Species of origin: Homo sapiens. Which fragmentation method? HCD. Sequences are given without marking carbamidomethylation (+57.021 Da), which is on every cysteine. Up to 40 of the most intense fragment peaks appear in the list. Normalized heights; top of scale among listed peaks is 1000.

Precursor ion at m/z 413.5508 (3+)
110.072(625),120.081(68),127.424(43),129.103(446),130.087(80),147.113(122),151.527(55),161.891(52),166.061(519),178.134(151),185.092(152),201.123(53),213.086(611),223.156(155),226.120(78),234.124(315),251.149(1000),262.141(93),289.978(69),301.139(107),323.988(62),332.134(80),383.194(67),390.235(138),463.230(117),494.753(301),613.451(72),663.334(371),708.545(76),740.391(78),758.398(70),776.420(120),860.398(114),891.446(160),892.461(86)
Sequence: LHPDLGTDKDK (confident, 99%)
Modified residues: none
Calculated mass: 1237.6303 Da
Precursor error: +0.2 ppm
Explained intensity: 69%
Backbone bonds with an ion: 7 of 10
Observed mass: 1237.631 Da
Residues the ladder does not order: L1-H2, G6-D8
Identified fragments: immonium H = 110.072 | y1-H2O = 129.103 | y1-NH3 = 130.087 | y1 = 147.113 | int PD-CO = 185.092 | int PD = 213.086 | a2 = 223.156 | b2 = 251.149 | y2 = 262.141 | int PDLG = 383.194 | y3 = 390.235 | b4 = 463.230 | y9^2 = 494.753 | y6 = 663.334 | y7-H2O = 758.398 | y7 = 776.420 | y8 = 891.446